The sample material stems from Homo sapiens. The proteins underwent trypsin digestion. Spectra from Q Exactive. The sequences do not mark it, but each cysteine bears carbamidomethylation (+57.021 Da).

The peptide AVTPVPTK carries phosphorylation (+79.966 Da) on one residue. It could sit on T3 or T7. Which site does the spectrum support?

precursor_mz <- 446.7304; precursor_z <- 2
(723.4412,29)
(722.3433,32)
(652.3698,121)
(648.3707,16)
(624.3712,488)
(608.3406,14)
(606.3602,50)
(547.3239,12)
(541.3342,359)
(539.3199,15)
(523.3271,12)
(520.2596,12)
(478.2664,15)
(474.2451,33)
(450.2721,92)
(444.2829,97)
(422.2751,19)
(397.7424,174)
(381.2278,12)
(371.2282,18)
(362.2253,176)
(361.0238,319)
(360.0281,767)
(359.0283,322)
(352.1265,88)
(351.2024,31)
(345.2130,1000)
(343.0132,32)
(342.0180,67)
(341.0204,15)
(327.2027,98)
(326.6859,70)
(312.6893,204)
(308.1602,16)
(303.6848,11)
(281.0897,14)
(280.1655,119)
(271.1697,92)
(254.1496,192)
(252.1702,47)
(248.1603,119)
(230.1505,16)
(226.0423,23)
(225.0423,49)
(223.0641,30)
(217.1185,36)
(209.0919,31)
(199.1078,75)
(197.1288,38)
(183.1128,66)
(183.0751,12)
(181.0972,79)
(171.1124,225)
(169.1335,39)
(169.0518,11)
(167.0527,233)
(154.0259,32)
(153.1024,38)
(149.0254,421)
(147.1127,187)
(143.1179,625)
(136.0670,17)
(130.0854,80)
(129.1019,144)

Judged by y2 at 248.1603, y3 at 345.2130 and y5 at 541.3342, the fit is to T3 and not to T7. Assigned site T3: AVT(ph)PVPTK.

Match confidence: 99%
Assigned peaks: 129.1019 -> y1-H2O, 130.0854 -> y1-NH3, 143.1179 -> a2, 147.1127 -> y1, 153.1024 -> b2-H2O, 169.1335 -> internal PV-CO, 171.1124 -> b2, 181.0972 -> internal PT-H2O, 197.1288 -> internal PV, 199.1078 -> internal PT, 230.1505 -> y2-H2O, 248.1603 -> y2, 254.1496 -> b3-H3PO4, 271.1697 -> y5²⁺, 281.0897 -> internal VT(ph), 312.6893 -> y6-H3PO4²⁺, 327.2027 -> y3-H2O, 345.2130 -> y3, 351.2024 -> b4-H3PO4, 352.1265 -> b3, 362.2253 -> y7-H3PO4²⁺, 397.7424 -> precursor-H3PO4²⁺, 444.2829 -> y4, 450.2721 -> b5-H3PO4, 523.3271 -> y5-H2O, 541.3342 -> y5, 547.3239 -> b6-H3PO4, 624.3712 -> y6-H3PO4, 648.3707 -> b7-H3PO4, 722.3433 -> y6, 723.4412 -> y7-H3PO4